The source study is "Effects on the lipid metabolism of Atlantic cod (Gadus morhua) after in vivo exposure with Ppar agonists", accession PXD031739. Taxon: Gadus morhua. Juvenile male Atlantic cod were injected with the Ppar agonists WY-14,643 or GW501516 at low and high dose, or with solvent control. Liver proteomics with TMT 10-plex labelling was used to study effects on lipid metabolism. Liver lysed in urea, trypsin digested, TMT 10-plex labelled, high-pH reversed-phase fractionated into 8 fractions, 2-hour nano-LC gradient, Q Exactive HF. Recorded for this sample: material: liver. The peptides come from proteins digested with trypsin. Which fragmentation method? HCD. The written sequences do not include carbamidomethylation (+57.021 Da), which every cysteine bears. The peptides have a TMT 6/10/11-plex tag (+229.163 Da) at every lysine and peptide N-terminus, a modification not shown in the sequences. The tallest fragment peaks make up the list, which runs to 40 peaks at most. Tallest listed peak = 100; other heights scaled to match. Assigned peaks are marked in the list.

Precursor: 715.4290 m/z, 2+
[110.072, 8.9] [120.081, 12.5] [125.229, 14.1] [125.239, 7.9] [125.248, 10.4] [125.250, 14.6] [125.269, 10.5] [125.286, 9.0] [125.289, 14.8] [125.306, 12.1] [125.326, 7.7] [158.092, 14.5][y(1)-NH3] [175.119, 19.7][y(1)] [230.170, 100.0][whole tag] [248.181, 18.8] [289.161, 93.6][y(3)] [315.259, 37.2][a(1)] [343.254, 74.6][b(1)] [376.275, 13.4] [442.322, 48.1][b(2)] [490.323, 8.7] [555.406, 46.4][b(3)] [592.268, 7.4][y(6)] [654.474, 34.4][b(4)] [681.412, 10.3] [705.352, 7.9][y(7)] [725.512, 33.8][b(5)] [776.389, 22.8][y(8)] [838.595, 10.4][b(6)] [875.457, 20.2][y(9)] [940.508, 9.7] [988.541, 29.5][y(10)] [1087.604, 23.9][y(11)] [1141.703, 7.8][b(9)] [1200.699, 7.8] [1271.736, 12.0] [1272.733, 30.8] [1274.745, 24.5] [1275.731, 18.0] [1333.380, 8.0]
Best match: LVLVALTSDGGR, probability 90%
PTMs: only the fixed ones
Elemental formula: C60[13C]4H113N16[15N]O19
Calculated mass: 1428.8503 Da
Explained intensity: 69%
Cleavages seen: 8 of 11
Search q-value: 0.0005
Taxon: Gadus morhua